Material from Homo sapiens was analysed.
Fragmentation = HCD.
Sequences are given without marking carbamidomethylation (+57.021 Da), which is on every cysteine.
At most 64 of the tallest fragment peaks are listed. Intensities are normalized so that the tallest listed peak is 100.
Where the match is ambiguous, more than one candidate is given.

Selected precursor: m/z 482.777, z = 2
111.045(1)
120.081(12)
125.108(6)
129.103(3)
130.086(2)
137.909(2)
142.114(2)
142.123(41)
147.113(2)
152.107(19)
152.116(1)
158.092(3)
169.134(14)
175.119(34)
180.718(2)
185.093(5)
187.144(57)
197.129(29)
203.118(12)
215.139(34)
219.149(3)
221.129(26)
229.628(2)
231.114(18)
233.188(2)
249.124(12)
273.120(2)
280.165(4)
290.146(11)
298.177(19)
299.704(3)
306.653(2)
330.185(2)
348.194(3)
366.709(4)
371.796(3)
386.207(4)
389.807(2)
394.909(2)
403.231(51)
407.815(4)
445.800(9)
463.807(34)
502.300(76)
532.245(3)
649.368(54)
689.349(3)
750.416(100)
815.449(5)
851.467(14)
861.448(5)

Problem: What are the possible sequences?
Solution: LTTFVLDR (prob. 99%)

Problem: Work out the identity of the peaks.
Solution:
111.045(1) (?)
120.081(12) (imm. F)
125.108(6) (?)
129.103(3) (?)
130.086(2) (?)
137.909(2) (?)
142.114(2) (?)
142.123(41) (?)
147.113(2) (?)
152.107(19) (?)
152.116(1) (?)
158.092(3) (y1-NH3)
169.134(14) (?)
175.119(34) (y1)
180.718(2) (?)
185.093(5) (?)
187.144(57) (a2)
197.129(29) (b2-H2O)
203.118(12) (?)
215.139(34) (b2)
219.149(3) (?)
221.129(26) (TF-CO internal)
229.628(2) (?)
231.114(18) (TF-H2O internal)
233.188(2) (?)
249.124(12) (TF internal)
273.120(2) (y2-NH3)
280.165(4) (?)
290.146(11) (y2)
298.177(19) (b3-H2O)
299.704(3) (?)
306.653(2) (?)
330.185(2) (TFV-H2O internal)
348.194(3) (TFV internal)
366.709(4) (y6-H2O 2+)
371.796(3) (?)
386.207(4) (y3-NH3)
389.807(2) (?)
394.909(2) (?)
403.231(51) (y3)
407.815(4) (?)
445.800(9) (?)
463.807(34) (?)
502.300(76) (y4)
532.245(3) (?)
649.368(54) (y5)
689.349(3) (?)
750.416(100) (y6)
815.449(5) (?)
851.467(14) (y7)
861.448(5) (?)

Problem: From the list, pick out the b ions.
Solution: b2.

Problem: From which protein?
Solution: Epidermal growth factor receptor kinase substrate 8 (EPS8, Q12929), residues 70 to 77.

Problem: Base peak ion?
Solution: m/z 750.416 is assigned as y6, that is, the last 6 residues (TFVLDR), charge 1+.

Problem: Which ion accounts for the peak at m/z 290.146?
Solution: m/z 290.146 corresponds to y2, i.e. the last 2 residues (DR), charge 1+.